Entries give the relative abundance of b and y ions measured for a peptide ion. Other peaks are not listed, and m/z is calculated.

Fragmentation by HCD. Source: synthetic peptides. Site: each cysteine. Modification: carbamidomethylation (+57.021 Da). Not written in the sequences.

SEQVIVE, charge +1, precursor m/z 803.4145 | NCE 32
(217.082, 17) b2
(247.129, 7) y2
(345.140, 100) b3
(444.209, 75) b4
(557.293, 16) b5
(656.361, 3) b6

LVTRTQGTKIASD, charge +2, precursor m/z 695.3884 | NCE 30
(213.160, 25) b2
(221.077, 20) y2
(292.114, 10) y3
(405.198, 10) y4
(470.309, 5) b4
(493.293, 25) b9 2+
(533.293, 10) y5
(549.835, 100) b10 2+
(571.356, 25) b5
(585.354, 80) b11 2+
(628.870, 15) b12 2+
(699.415, 15) b6
(756.436, 10) b7
(857.484, 45) b8
(985.579, 30) b9
(1098.663, 10) b10

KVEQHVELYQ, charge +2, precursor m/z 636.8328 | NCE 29
(147.076, 100) y1
(228.171, 2) b2
(310.140, 44) y2
(311.669, 2) b5 2+
(357.213, 2) b3
(361.203, 3) b6 2+
(423.224, 4) y3
(425.725, 29) b7 2+
(482.267, 39) b8 2+
(552.266, 4) y4
(563.798, 49) b9 2+
(622.331, 8) b5
(651.335, 2) y5
(721.399, 12) b6
(788.394, 3) y6
(850.442, 14) b7
(963.526, 28) b8
(1045.495, 3) y8
(1126.589, 38) b9
(1144.563, 2) y9

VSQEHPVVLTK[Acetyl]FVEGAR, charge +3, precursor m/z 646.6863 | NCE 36
(175.119, 23) y1
(187.108, 3) b2
(303.178, 41) y3
(424.735, 2) y7 2+
(432.220, 44) y4
(444.209, 2) b4
(531.289, 58) y5
(581.268, 37) b5
(678.357, 100) y6
(777.389, 34) b7
(848.462, 44) y7
(876.457, 37) b8
(919.992, 2) y16 2+
(949.510, 34) y8
(989.541, 28) b9
(1062.594, 11) y9
(1090.589, 8) b10
(1161.663, 5) y10
(1260.695, 3) b11
(1357.784, 13) y12

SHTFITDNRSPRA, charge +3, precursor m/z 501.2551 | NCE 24
(225.098, 92) b2
(326.146, 14) b3
(350.696, 100) y6 2+
(430.241, 2) y4
(458.733, 5) y8 2+
(515.275, 8) y9 2+
(586.298, 3) b5
(588.810, 25) y10 2+
(639.333, 73) y11 2+
(802.373, 8) b7

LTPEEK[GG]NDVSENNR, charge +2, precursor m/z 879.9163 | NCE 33
(175.119, 4) y1
(215.139, 5) b2
(403.205, 10) y3
(532.247, 9) y4
(619.279, 27) y5
(718.348, 26) y6
(772.850, 100) y12 2+
(823.374, 5) y13 2+
(833.375, 12) y7
(947.418, 38) y8
(1189.556, 14) y9
(1318.598, 13) y10
(1544.694, 11) y12

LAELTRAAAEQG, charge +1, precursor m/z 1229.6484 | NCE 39
(185.128, 78) b2
(204.098, 8) y2
(314.171, 100) b3
(427.255, 21) b4
(684.404, 41) b6
(702.353, 10) y7
(755.441, 9) b7
(826.478, 8) b8
(916.485, 26) y9
(1026.558, 15) b10

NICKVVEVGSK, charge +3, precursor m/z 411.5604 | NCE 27
(147.113, 13) y1
(195.621, 6) y4 2+
(228.134, 10) b2
(234.145, 13) y2
(291.166, 48) y3
(390.235, 45) y4
(423.258, 10) y8 2+
(503.273, 100) y9 2+
(516.260, 4) b4
(519.277, 56) y5
(559.816, 14) y10 2+
(615.328, 17) b5
(618.346, 48) y6
(714.397, 3) b6
(717.414, 40) y7
(843.439, 2) b7
(845.509, 7) y8

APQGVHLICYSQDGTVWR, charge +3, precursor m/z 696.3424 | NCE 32
(169.097, 26) b2
(175.119, 47) y1
(352.198, 13) b7 2+
(361.198, 20) y2
(408.740, 9) b8 2+
(453.246, 28) b5
(460.267, 17) y3
(488.755, 12) b9 2+
(561.314, 9) y4
(570.287, 9) b10 2+
(590.305, 26) b6
(618.336, 100) y5
(703.389, 37) b7
(733.363, 100) y6
(816.473, 22) b8
(861.421, 69) y7
(948.453, 73) y8
(959.965, 11) y16 2+
(976.503, 29) b9
(1008.491, 17) y17 2+
(1111.517, 28) y9
(1271.547, 38) y10
(1384.631, 10) y11

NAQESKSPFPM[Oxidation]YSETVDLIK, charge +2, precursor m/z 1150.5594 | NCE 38
(147.113, 57) y1
(186.087, 26) b2
(260.197, 25) y2
(314.146, 100) b3
(373.281, 22) y3
(443.188, 49) b4
(488.308, 26) y4
(530.221, 19) b5
(587.376, 9) y5
(658.315, 9) b6
(688.424, 21) y6
(745.348, 62) b7
(817.467, 6) y7
(904.499, 9) y8
(989.469, 25) b9
(1067.562, 7) y9
(1311.650, 10) y11

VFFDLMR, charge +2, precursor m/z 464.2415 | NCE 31
(175.119, 9) y1
(247.144, 13) b2
(306.159, 3) y2
(419.243, 31) y3
(534.270, 24) y4
(681.339, 100) y5
(828.407, 32) y6

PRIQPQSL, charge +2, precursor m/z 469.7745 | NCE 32
(132.102, 14) y1
(219.134, 23) y2
(248.156, 10) b4 2+
(254.161, 12) b2
(296.682, 14) b5 2+
(347.193, 1) y3
(360.711, 7) b6 2+
(367.245, 6) b3
(404.227, 4) b7 2+
(444.245, 10) y4
(495.304, 100) b4
(592.357, 4) b5
(720.415, 31) b6
(807.447, 7) b7

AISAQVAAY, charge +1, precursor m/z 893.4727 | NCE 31
(182.081, 18) y1
(185.128, 62) b2
(253.118, 22) y2
(272.160, 76) b3
(343.198, 62) b4
(423.224, 15) y4
(471.256, 100) b5
(570.325, 71) b6
(641.362, 50) b7
(712.399, 16) b8